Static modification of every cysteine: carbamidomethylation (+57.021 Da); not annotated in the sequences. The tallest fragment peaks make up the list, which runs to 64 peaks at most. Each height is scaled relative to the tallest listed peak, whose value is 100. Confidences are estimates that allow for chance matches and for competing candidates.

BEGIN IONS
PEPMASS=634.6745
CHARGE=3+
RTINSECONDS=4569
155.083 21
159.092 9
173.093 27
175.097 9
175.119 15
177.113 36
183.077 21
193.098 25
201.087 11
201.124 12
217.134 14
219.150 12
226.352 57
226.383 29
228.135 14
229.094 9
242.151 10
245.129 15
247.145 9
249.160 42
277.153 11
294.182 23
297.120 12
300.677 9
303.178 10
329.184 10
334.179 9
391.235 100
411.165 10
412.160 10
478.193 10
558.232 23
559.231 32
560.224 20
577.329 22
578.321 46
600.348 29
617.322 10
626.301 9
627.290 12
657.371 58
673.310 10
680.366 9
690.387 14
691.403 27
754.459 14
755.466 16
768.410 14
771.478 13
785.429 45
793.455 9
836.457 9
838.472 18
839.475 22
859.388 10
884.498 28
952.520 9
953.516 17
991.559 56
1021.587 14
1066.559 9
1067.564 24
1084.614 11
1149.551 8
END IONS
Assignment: GYQEVIQSIVQGPGTLGR [high]
Molecular formula: C83H136N24O27
Calculated mass: 1901.0007 Da
Precursor mass error: +0.5 ppm
Explained intensity: 20%
Cleavages seen: 7 of 17
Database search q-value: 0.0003
Taxon: Homo sapiens
Measured neutral mass: 1901.002 Da
Peak annotations: 175.119 y1, 193.098 a2, 300.677 y6 2+, 329.184 y7 2+, 478.193 b4, 600.348 y6, 657.371 y7, 768.410 y8-NH3, 785.429 y8, 884.498 y9, 1084.614 y11

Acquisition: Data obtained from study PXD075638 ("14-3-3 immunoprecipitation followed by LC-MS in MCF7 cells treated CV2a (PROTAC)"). This sample is of Homo sapiens origin. Recorded for this sample: strain: MCF7; material: cells; extract: pan-14-3-3 immunoprecipitation. Enzyme: trypsin. Fragment spectra were generated by HCD and measured on Orbitrap Exploris 480.